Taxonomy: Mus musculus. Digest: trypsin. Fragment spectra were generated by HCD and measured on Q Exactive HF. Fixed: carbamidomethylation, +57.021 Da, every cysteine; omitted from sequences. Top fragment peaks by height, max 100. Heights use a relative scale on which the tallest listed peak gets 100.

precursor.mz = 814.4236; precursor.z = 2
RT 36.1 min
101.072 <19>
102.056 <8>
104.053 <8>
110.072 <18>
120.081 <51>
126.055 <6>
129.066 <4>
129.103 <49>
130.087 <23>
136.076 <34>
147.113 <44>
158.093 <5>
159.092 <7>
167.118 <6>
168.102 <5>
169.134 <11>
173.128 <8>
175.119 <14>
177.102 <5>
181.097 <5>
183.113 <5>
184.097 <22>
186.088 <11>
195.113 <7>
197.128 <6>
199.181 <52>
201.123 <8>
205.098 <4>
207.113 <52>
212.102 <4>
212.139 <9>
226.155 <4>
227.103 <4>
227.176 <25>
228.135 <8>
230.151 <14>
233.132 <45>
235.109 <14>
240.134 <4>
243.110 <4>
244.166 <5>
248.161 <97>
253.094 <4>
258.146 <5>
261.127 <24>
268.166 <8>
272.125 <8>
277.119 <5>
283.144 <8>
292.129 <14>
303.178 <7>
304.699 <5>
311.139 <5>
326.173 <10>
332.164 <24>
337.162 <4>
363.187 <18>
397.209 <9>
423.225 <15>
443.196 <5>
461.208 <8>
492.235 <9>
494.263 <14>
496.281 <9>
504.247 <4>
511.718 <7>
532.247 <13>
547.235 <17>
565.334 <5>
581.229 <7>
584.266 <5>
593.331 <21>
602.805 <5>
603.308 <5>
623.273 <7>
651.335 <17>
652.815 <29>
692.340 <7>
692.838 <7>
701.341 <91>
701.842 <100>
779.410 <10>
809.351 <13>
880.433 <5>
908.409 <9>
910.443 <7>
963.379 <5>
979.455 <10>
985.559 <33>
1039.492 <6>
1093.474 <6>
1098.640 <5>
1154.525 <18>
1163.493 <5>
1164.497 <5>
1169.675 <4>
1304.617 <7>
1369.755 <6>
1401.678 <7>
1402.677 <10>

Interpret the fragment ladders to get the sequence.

From precursor m/z 814.4236 and charge 2+, the neutral mass comes to 1626.833 Da.

Beginning at water plus a proton (19.018), read the y ions from the C-terminus:
y1 147.113: +128.095 = K
y2 248.161: +101.048 = T
y3 363.187: +115.026 = D
y4 492.235: +129.048 = E
y5 623.273: +131.038 = M
y6 809.351: +186.078 = W
y8 979.455: +170.104 = a gap that fits A + V, or G + L/I (order open)
y(n) 1304.617: +325.162 = a stretch that the mass alone does not identify
y(n) 1401.678: +97.061 = P
Between the last y ion and the whole peptide (MH+): 226.16 = a gap consistent with L/I + L/I

Combined: <gap 226.16>P<gap 325.162><gap 170.104>WMEDTK. These steps give only the mass of each gap.

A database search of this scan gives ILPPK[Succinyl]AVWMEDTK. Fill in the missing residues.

The gap of 226.16 is IL, calculated 226.168.
The gap of 325.162 is PK[Succinyl], calculated 325.164.
The gap of 170.104 is AV, calculated 170.106.
Peptide mass: 1626.833 Da (calculated).

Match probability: 99%
What each peak is: E immonium 102.056 | M immonium 104.053 | y1-H2O 129.103 | y1-NH3 130.087 | y1 147.113 | W immonium 159.092 | a2 199.181 | b2 227.176 | y2-H2O 230.151 | y2 248.161 | y3 363.187 | internal-PK[Succinyl]A 397.209 | internal-PPK[Succinyl] 423.225 | y4 492.235 | internal-PPK[Succinyl]A 494.263 | internal-PK[Succinyl]AV 496.281 | internal-PPK[Succinyl]AV 593.331 | y5 623.273 | y10++ 652.815 | y11-H2O++ 692.340 | y11-H2O++ iso1 692.838 | y11++ 701.341 | y11++ iso1 701.842 | internal-PPK[Succinyl]AVW 779.410 | y6 809.351 | y8 979.455 | y10 1304.617 | y11 1401.678 | y11 iso1 1402.677